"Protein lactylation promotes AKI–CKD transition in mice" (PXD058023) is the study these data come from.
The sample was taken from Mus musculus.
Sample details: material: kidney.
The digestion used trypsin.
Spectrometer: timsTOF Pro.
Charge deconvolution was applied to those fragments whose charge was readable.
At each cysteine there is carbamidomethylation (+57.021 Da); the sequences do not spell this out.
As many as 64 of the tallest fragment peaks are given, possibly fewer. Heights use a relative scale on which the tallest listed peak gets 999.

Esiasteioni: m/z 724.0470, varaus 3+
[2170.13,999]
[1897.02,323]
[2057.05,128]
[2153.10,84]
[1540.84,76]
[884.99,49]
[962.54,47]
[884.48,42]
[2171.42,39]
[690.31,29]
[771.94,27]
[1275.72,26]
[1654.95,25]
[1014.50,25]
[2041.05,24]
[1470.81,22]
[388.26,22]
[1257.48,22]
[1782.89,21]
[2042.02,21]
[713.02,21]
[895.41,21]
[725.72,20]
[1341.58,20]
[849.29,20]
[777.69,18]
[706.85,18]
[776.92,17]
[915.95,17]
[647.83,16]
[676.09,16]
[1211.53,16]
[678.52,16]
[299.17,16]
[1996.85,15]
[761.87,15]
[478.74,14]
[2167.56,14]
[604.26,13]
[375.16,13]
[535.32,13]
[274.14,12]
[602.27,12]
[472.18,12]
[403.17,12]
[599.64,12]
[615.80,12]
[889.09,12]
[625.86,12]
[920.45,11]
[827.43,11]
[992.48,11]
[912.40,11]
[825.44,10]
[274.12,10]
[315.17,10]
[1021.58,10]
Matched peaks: 388.26: y3 +IQK; 535.32: y4 +F; 962.54: y8; 1275.72: y10 +LK(lac); 1540.84: y13 +AGH; 884.48: y15++ +NI; 1897.02: y16 +E; 2057.05: y17 +C; 274.12: b2 +LC; 403.17: b3 +E; 895.41: b8; 761.87: b13++; 1782.89: b15 +LF; 2170.13: prec; 299.17: internal NIA
Sequences that fit:
1) LCENIAGHLK(lac)DAQLFIQK (90%)
Modified residues: lactylation on K10 | Precursor error: -2.8 ppm | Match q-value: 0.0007 | Neutral mass: 2169.119 Da | Order not shown by the fragments: N4-I5, A6-H8, L9-K10, D11-Q13, I16-K18